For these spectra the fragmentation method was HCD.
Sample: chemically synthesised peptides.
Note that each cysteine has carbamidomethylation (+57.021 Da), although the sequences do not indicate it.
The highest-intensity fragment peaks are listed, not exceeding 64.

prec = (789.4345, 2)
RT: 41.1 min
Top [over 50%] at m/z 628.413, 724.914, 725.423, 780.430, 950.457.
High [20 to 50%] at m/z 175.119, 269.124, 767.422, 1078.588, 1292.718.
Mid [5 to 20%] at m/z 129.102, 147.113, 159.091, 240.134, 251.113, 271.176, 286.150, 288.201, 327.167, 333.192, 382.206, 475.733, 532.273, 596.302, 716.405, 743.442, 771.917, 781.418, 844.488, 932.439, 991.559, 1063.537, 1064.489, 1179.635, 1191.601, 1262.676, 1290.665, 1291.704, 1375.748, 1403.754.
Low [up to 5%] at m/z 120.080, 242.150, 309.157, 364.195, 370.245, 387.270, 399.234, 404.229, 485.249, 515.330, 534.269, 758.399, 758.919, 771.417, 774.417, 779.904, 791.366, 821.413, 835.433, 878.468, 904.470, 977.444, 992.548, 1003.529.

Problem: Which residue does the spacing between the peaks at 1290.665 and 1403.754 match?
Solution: For a gap of 113.089, the match is leucine or isoleucine (L/I), with residue mass 113.084.

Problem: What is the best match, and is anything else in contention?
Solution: ERLTSFTDLQVIR
How sure: near certain

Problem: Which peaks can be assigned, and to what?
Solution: [(120.08, "imm F"), (175.12, "y1"), (242.15, "int(LQ)"), (269.12, "b2-NH3"), (271.18, "y2-NH3"), (286.15, "b2"), (288.20, "y2"), (370.25, "y3-NH3"), (382.21, "b3-NH3"), (387.27, "y3"), (399.23, "b3"), (475.73, "b8²⁺"), (515.33, "y4"), (532.27, "b9²⁺"), (596.30, "b10²⁺"), (628.41, "y5"), (716.41, "y12-NH3²⁺"), (724.91, "y12²⁺"), (725.42, "y6-H2O"), (743.44, "y6"), (780.43, "parent-H2O²⁺"), (835.43, "b7"), (844.49, "y7"), (932.44, "b8-H2O"), (950.46, "b8"), (991.56, "y8"), (1063.54, "b9"), (1078.59, "y9"), (1179.64, "y10"), (1191.60, "b10"), (1262.68, "a11"), (1290.67, "b11"), (1292.72, "y11"), (1375.75, "a12"), (1403.75, "b12")]

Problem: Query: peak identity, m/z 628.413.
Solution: It is y5 at m/z 628.413: the last 5 residues (LQVIR), charge 1+.

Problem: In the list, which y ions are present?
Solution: y1, y2, y3, y4, y5, y6, y7, y8, y9, y10, y11 and y12.

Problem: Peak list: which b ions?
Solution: b2, b3, b7, b8, b9, b10, b11 and b12.